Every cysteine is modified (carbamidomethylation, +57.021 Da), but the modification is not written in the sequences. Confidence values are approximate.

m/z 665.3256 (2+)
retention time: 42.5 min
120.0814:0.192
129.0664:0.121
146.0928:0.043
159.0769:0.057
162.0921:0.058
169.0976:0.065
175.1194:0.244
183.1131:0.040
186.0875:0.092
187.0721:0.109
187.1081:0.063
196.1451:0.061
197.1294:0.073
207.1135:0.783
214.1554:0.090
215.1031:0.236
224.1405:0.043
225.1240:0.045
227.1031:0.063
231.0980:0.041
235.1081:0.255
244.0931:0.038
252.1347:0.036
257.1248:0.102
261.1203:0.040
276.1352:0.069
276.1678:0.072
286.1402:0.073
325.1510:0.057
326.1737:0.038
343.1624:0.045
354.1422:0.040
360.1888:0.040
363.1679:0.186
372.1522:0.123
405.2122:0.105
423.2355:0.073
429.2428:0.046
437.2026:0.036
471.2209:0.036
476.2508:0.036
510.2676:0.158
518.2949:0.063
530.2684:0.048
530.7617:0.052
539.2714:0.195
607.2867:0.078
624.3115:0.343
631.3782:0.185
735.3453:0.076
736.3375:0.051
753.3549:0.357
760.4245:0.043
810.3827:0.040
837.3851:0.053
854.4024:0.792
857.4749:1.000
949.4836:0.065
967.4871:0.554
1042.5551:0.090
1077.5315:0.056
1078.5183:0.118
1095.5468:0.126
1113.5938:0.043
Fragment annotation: 854.4024: y7 | 207.1135: a2 | 967.4871: y8 | 753.3549: y6 | 624.3115: y5 | 235.1081: b2 | 175.1194: y1 | 539.2714: y9-H2O(2+) | 120.0814: F immonium | 363.1679: b3 | 510.2676: y4 | 1095.5468: y9 | 1078.5183: y9-NH3 | 607.2867: y5-NH3 | 735.3453: y6-H2O | 423.2355: y3 | 276.1678: y2 | 276.1352: internal FQ | 949.4836: y8-H2O | 1077.5315: y9-H2O | 231.0980: internal TE | 244.0931: internal EN | 476.2508: b4
Suggested sequence: SFQLTENSFTR
Certainty: near certain
Modified residues: none
Molecular formula: C58H88N16O20
Monoisotopic mass: 1328.6361 Da
Error: +0.4 ppm
Bonds covered: 9 of 10
Protein match: DNA polymerase subunit gamma-2 (POLG2, Q9UHN1)
Observed mass: 1328.637 Da

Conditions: The sample material stems from Homo sapiens. Fragmentation: HCD.